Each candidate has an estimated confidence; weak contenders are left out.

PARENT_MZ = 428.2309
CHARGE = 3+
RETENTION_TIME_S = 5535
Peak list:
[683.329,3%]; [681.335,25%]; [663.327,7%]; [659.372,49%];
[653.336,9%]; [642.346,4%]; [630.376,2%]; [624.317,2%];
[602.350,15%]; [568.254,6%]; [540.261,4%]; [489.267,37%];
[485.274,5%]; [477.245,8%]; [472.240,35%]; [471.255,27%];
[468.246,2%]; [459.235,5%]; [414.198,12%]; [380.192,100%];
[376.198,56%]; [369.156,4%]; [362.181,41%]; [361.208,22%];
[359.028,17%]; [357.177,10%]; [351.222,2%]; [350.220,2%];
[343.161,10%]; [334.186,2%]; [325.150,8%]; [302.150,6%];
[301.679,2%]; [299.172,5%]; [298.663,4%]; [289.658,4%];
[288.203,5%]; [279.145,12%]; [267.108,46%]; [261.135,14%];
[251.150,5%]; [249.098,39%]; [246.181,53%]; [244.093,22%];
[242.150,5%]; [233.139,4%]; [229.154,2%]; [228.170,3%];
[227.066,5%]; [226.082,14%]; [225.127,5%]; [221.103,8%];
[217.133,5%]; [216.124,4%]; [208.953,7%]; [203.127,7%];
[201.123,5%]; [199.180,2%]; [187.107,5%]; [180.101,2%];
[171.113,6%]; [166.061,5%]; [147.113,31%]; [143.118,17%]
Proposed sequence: EHLPFGLQDVK, 0.99
Modifications: none | Monoisotopic mass: 1281.6717 Da | Precursor mass error: -0.7 ppm | Explained intensity: 74% | Backbone bonds with an ion: 9 of 10 | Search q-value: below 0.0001 | Protein: Hydroxymethylbilane synthase (B9G79_02245, A0A1Z3N4S7) | Neutral mass: 1281.671 Da | Stretches of unproven order: E1-H2
Explained peaks: 380.192 (b3); 246.181 (y2); 659.372 (y6); 267.108 (b2); 362.181 (b3-H2O); 249.098 (b2-H2O); 489.267 (y4); 472.240 (y4-NH3); 147.113 (y1); 471.255 (y4-H2O); 681.335 (b6); 244.093 (int QD); 361.208 (y3); 143.118 (int GL-CO); 602.350 (y5); 414.198 (int GLQD); 357.177 (int LQD); 343.161 (int QDV); 653.336 (a6); 477.245 (b4); 663.327 (b6-H2O); 171.113 (int GL); 302.150 (int PFG); 459.235 (b4-H2O); 299.172 (int GLQ); 251.150 (int HL); 242.150 (int LQ); 642.346 (y6-NH3); 228.170 (y2-H2O); 301.679 (y5++); 229.154 (y2-NH3); 624.317 (b5)

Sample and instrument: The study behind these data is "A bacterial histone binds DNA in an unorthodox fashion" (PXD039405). Experimental condition: organism: Bdellovibrio bacteriovorus; material: cells; extract: whole cell extract; method: Q Exactive, HCD, 120 min gradient. Digestion: trypsin. Frag. method: HCD.